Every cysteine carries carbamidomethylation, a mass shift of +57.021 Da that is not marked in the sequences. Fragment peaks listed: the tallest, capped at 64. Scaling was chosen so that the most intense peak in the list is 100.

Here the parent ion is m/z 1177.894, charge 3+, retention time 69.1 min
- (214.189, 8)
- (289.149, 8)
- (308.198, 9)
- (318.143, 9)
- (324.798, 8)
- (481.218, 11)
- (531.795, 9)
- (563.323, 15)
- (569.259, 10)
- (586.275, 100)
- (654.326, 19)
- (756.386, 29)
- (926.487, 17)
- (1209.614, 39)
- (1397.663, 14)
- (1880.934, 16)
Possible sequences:
1. TCFTSPPISCVPSSQPSALDTSPWGLGLPPGCR at M+2 (low)
Measured neutral mass: 3530.660 Da (M+2 peak)
Fragment assignments:
| m/z | ion |
|---|---|
| 308.20 | int PPI |
| 586.28 | y5 |
| 654.33 | int PPISCV |
| 756.39 | y7 |
| 926.49 | y9 |
| 1209.61 | y11 |
| 1880.93 | y18 |

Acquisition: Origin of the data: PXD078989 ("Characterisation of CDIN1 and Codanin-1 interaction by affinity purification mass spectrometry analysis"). The sample was sourced from Homo sapiens. Sample conditions: strain: HUDEP-2. Enzymatic digestion was performed using trypsin. Setup: Q Exactive, HCD.